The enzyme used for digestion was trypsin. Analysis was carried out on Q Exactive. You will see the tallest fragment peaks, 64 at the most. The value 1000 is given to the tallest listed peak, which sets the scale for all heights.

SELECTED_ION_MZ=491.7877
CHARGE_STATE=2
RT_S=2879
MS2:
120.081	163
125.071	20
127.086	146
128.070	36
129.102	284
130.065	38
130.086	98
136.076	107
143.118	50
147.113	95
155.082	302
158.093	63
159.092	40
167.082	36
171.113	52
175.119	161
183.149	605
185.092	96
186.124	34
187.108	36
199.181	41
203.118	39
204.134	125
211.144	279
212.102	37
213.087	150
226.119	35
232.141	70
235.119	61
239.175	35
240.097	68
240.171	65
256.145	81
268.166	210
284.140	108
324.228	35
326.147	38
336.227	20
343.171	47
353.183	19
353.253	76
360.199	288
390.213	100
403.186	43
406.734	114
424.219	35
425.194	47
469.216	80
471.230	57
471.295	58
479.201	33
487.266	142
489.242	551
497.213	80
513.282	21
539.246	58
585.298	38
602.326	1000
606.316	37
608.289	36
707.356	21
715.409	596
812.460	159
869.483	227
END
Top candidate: LGPLLEQGR
Posterior probability: 99%
Other possibilities: none
Modifications: none; Molecular formula: C43H75N13O13; Theoretical neutral mass: 981.5607 Da; Intensity explained: 65%; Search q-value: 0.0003; Order not fixed by the main ion series: none
Fragment annotation:
127.086 internal GP-CO
143.118 a2
155.082 internal GP
158.093 y1-NH3
171.113 b2
175.119 y1
183.149 internal PL-CO
211.144 internal PL
232.141 y2
240.171 a3
268.166 b3
324.228 internal PLL
343.171 y3-NH3
360.199 y3
406.734 y7^2+
471.230 y4-H2O
489.242 y4
585.298 y5-NH3
602.326 y5
715.409 y6
812.460 y7
869.483 y8